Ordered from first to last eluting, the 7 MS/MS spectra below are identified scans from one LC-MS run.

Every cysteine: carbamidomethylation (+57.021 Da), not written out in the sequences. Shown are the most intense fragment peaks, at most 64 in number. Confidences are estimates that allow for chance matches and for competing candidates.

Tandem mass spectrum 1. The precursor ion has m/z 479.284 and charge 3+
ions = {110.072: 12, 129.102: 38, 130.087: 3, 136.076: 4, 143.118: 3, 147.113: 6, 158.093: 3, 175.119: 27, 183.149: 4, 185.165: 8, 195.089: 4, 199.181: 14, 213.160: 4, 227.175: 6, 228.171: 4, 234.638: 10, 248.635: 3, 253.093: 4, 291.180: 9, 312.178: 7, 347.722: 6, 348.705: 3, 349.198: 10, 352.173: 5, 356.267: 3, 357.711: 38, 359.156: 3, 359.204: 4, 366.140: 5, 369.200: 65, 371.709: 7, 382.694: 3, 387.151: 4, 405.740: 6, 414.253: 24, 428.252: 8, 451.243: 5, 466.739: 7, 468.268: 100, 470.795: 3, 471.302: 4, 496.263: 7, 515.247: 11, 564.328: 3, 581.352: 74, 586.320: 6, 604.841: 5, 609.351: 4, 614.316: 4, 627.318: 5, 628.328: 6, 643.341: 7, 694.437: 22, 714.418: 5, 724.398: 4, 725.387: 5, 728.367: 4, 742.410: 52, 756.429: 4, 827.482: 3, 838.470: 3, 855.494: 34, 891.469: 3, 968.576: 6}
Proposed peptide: KVKDDGVIIVGHR (high)
Elemental formula: C63H110N20O18
Explained intensity: 71%
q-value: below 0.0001
Measured neutral mass: 1434.830 Da
Interpreted peaks:
* 175.119 = y1+
* 312.178 = y2+
* 369.200 = y3+
* 468.268 = y4+
* 234.638 = y4++
* 581.352 = y5+
* 291.180 = y5++
* 694.437 = y6+
* 347.722 = y6++
* 604.841 = y11++
* 228.171 = b2+
* 356.267 = b3+
* 586.320 = b5+
* 643.341 = b6+
* 742.410 = b7+
* 371.709 = b7++
* 855.494 = b8+
* 428.252 = b8++
* 968.576 = b9+
* 158.093 = y1-NH3+
* 352.173 = y3-NH3+
* 451.243 = y4-NH3+
* 564.328 = y5-NH3+
* 724.398 = b7-H2O+
* 725.387 = b7-NH3+
* 838.470 = b8-NH3+
* 714.418 = a7+
* 185.165 = int. VI-CO
* 195.089 = int. GH
* 199.181 = int. II-CO
* 213.160 = int. VI
* 227.175 = int. II
* 359.156 = int. KDD
* 387.151 = int. DDGV
* 110.072 = imm. H

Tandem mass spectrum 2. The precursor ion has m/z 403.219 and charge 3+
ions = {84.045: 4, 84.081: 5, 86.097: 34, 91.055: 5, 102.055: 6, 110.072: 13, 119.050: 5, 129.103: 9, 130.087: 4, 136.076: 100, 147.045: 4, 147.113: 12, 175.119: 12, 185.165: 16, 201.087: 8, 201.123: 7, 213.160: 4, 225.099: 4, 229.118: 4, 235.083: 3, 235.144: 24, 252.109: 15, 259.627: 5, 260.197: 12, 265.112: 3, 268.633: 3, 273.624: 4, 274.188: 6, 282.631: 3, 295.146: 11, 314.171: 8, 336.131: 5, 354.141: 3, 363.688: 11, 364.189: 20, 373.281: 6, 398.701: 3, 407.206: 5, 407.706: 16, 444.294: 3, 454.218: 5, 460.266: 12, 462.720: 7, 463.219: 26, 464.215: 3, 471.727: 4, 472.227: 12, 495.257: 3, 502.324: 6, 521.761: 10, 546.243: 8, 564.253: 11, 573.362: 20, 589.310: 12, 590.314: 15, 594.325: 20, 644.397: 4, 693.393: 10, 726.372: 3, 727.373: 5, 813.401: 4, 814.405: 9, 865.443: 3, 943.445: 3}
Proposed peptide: NHPNTAAEILK (high)
Elemental formula: C52H86N16O17
Explained intensity: 29%
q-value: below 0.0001
Measured neutral mass: 1206.635 Da
Interpreted peaks:
* 147.113 = y1+
* 260.197 = y2+
* 373.281 = y3+
* 502.324 = y4+
* 573.362 = y5+
* 644.397 = y6+
* 252.109 = b2+
* 564.253 = b5+
* 282.631 = b5++
* 129.103 = y1-H2O+
* 130.087 = y1-NH3+
* 235.083 = b2-NH3+
* 546.243 = b5-H2O+
* 273.624 = b5-H2O++
* 314.171 = int. AEI
* 84.045 = imm. E-H2O
* 84.081 = imm. K-NH3
* 86.097 = imm. L/I
* 102.055 = imm. E
* 110.072 = imm. H
Likely also present: YVESHEWVR, 3+, precursor 402.20. Ions: y1+ 175.119, y2+ 274.188, y3+ 460.266, y4+ 589.310, y5+ 726.372, y6+ 813.401

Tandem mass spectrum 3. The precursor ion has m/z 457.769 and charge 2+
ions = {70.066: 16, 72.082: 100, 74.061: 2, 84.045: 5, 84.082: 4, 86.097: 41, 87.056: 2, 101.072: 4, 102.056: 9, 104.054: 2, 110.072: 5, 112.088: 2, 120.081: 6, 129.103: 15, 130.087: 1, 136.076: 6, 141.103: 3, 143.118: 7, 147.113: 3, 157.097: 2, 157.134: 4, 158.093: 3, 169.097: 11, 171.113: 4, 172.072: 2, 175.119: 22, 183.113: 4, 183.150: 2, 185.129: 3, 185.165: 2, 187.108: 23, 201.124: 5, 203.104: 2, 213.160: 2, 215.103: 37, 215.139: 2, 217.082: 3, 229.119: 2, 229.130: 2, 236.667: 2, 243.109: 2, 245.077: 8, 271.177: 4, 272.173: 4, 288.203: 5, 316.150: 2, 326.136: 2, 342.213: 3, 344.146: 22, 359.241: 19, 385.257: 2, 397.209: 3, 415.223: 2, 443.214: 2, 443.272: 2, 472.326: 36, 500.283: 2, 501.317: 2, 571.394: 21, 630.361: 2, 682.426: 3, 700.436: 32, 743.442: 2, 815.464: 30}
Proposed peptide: VDEVIALR (high)
Elemental formula: C40H71N11O13
Explained intensity: 78%
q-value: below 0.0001
Measured neutral mass: 913.523 Da
Interpreted peaks:
* 175.119 = y1+
* 288.203 = y2+
* 359.241 = y3+
* 472.326 = y4+
* 236.667 = y4++
* 571.394 = y5+
* 700.436 = y6+
* 815.464 = y7+
* 215.103 = b2+
* 344.146 = b3+
* 443.214 = b4+
* 158.093 = y1-NH3+
* 271.177 = y2-NH3+
* 342.213 = y3-NH3+
* 682.426 = y6-H2O+
* 326.136 = b3-H2O+
* 187.108 = a2+
* 316.150 = a3+
* 415.223 = a4+
* 157.134 = int. IA-CO
* 185.129 = int. IA
* 185.165 = int. VI-CO
* 201.124 = int. EV-CO
* 213.160 = int. VI
* 217.082 = int. DE-CO
* 229.119 = int. EV
* 245.077 = int. DE
* 72.082 = imm. V
* 84.045 = imm. E-H2O
* 86.097 = imm. L/I
* 102.056 = imm. E
* 112.088 = imm. R-NH3

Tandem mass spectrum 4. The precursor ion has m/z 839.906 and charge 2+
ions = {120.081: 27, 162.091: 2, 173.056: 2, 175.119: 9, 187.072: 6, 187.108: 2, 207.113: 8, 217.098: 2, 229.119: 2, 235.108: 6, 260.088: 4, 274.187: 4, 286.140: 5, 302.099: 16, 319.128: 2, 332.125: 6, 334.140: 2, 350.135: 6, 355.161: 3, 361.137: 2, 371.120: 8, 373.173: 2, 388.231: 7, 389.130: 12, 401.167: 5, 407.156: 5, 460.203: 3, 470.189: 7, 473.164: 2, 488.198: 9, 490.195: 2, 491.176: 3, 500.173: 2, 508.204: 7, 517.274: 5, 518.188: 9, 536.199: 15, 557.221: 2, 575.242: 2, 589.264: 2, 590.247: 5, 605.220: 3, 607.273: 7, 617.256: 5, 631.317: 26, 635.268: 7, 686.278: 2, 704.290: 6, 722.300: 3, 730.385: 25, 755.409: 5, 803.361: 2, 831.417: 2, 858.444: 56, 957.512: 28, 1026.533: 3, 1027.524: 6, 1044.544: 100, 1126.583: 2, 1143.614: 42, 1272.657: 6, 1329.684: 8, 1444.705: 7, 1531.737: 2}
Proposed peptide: FSDGEVSVQVNENVR (high)
Elemental formula: C70H111N21O27
Explained intensity: 88%
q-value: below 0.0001
Measured neutral mass: 1677.797 Da
Interpreted peaks:
* 175.119 = y1+
* 274.187 = y2+
* 388.231 = y3+
* 517.274 = y4+
* 631.317 = y5+
* 730.385 = y6+
* 858.444 = y7+
* 957.512 = y8+
* 1044.544 = y9+
* 1143.614 = y10+
* 1272.657 = y11+
* 1329.684 = y12+
* 1444.705 = y13+
* 1531.737 = y14+
* 235.108 = b2+
* 350.135 = b3+
* 407.156 = b4+
* 536.199 = b5+
* 635.268 = b6+
* 722.300 = b7+
* 1026.533 = y9-H2O+
* 1027.524 = y9-NH3+
* 1126.583 = y10-NH3+
* 217.098 = b2-H2O+
* 332.125 = b3-H2O+
* 518.188 = b5-H2O+
* 617.256 = b6-H2O+
* 704.290 = b7-H2O+
* 803.361 = b8-H2O+
* 207.113 = a2+
* 508.204 = a5+
* 607.273 = a6+
* 173.056 = int. DG
* 187.072 = int. GE
* 187.108 = int. VS
* 229.119 = int. EV
* 260.088 = int. SDG
* 286.140 = int. GEV
* 302.099 = int. DGE
* 373.173 = int. GEVS
* 389.130 = int. SDGE
* 401.167 = int. DGEV
* 120.081 = imm. F

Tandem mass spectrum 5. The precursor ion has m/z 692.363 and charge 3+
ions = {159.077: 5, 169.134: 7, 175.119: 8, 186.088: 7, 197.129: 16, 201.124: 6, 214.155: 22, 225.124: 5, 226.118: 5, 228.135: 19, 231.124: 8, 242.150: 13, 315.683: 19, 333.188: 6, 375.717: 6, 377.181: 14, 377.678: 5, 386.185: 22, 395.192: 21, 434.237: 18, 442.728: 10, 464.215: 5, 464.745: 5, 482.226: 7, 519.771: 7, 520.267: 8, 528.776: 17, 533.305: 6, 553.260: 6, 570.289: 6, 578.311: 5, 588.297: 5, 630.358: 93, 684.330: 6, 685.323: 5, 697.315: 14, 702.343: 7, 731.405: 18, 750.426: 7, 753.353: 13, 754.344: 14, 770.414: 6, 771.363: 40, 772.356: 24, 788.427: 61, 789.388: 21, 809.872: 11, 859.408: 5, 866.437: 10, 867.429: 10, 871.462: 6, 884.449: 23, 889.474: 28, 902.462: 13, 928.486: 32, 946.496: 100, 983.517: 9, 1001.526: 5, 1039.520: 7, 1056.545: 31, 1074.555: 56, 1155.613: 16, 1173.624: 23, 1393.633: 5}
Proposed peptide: QLSTSANSIVQGTGTPVTSAR (high)
Elemental formula: C85H147N27O33
Explained intensity: 77%
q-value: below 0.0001
Measured neutral mass: 2074.067 Da
Interpreted peaks:
* 175.119 = y1+
* 333.188 = y3+
* 434.237 = y4+
* 533.305 = y5+
* 630.358 = y6+
* 315.683 = y6++
* 731.405 = y7+
* 788.427 = y8+
* 889.474 = y9+
* 946.496 = y10+
* 1074.555 = y11+
* 1173.624 = y12+
* 242.150 = b2+
* 588.297 = b6+
* 702.343 = b7+
* 902.462 = b9+
* 1001.526 = b10+
* 770.414 = y8-H2O+
* 871.462 = y9-H2O+
* 928.486 = y10-H2O+
* 464.745 = y10-H2O++
* 1056.545 = y11-H2O+
* 528.776 = y11-H2O++
* 1155.613 = y12-H2O+
* 578.311 = y12-H2O++
* 225.124 = b2-NH3+
* 570.289 = b6-H2O+
* 684.330 = b7-H2O+
* 771.363 = b8-H2O+
* 772.356 = b8-NH3+
* 884.449 = b9-H2O+
* 983.517 = b10-H2O+
* 214.155 = a2+
* 159.077 = int. SA
* 169.134 = int. PV-CO
* 186.088 = int. AN
* 197.129 = int. PV
* 201.124 = int. LS
* 228.135 = int. VQ
* 685.323 = b7-H2O+ iso1

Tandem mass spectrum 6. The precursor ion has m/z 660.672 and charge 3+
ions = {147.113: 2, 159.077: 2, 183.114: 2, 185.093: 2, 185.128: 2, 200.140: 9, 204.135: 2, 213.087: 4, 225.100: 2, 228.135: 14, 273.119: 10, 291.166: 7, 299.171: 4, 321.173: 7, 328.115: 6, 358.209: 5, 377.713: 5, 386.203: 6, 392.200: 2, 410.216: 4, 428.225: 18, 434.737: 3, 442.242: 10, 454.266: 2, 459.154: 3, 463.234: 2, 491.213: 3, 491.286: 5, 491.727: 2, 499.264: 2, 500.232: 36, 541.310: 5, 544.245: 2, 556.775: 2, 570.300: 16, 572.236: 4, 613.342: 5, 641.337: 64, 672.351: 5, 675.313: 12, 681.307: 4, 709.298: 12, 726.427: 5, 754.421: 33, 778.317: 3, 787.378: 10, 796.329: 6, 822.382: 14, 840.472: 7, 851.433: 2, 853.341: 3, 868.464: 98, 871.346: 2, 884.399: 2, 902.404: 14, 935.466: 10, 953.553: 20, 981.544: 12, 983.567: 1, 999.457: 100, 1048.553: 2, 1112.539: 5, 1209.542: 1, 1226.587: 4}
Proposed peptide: RGIDGAALNIPDDMLHSGK (high)
Elemental formula: C83H138N26O28S
Explained intensity: 85%
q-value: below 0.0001
Measured neutral mass: 1978.994 Da
Interpreted peaks:
* 147.113 = y1+
* 204.135 = y2+
* 291.166 = y3+
* 428.225 = y4+
* 541.310 = y5+
* 672.351 = y6+
* 787.378 = y7+
* 902.404 = y8+
* 999.457 = y9+
* 500.232 = y9++
* 1112.539 = y10+
* 556.775 = y10++
* 1226.587 = y11+
* 442.242 = b4+
* 499.264 = b5+
* 570.300 = b6+
* 641.337 = b7+
* 321.173 = b7++
* 754.421 = b8+
* 377.713 = b8++
* 868.464 = b9+
* 434.737 = b9++
* 981.544 = b10+
* 410.216 = y4-H2O+
* 884.399 = y8-H2O+
* 851.433 = b9-NH3+
* 613.342 = a7+
* 726.427 = a8+
* 840.472 = a9+
* 953.553 = a10+
* 185.093 = int. PD-CO
* 185.128 = int. AL
* 200.140 = int. LN-CO
* 213.087 = int. PD
* 225.100 = int. HS
* 228.135 = int. LN
* 299.171 = int. ALN
* 328.115 = int. PDD
* 459.154 = int. PDDM
* 572.236 = int. PDDML
* 709.298 = int. PDDMLH

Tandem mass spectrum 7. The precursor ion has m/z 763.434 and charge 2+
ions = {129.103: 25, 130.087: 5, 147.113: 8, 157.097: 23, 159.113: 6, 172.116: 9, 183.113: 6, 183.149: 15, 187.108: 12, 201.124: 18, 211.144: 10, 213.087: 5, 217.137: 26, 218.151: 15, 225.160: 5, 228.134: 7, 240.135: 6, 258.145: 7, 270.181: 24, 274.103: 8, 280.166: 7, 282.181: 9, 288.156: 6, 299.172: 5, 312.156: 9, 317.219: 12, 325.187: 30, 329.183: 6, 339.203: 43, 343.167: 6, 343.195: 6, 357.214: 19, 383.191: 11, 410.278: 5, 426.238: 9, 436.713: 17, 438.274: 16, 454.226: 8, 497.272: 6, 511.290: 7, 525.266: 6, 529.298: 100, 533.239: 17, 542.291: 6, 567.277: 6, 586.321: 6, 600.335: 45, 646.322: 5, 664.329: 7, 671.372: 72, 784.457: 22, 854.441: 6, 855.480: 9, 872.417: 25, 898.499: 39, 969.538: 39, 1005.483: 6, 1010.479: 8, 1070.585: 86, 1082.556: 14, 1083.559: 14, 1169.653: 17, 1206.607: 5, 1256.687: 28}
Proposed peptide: GVISVTANIAAPDVAK (high)
Elemental formula: C67H116N18O22
Explained intensity: 69%
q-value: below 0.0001
Measured neutral mass: 1524.853 Da
Interpreted peaks:
* 147.113 = y1+
* 218.151 = y2+
* 317.219 = y3+
* 529.298 = y5+
* 600.335 = y6+
* 671.372 = y7+
* 784.457 = y8+
* 898.499 = y9+
* 969.538 = y10+
* 1070.585 = y11+
* 1169.653 = y12+
* 1256.687 = y13+
* 157.097 = b2+
* 270.181 = b3+
* 357.214 = b4+
* 130.087 = y1-NH3+
* 201.124 = y2-NH3+
* 511.290 = y5-H2O+
* 339.203 = b4-H2O+
* 438.274 = b5-H2O+
* 129.103 = a2+
* 159.113 = int. SV-CO
* 187.108 = int. SV
* 213.087 = int. PD
* 228.134 = int. NI
* 240.135 = int. AAP
* 288.156 = int. SVT
* 299.172 = int. ANI
* 312.156 = int. PDV
* 383.191 = int. APDV

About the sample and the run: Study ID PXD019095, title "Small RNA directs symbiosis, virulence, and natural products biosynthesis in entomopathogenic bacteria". organism=Photorhabdus laumondii. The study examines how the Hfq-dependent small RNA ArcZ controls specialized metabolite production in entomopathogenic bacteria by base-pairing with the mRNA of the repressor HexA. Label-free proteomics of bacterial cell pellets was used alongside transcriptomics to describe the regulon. The protease used was trypsin. The peptides were measured on Q Exactive.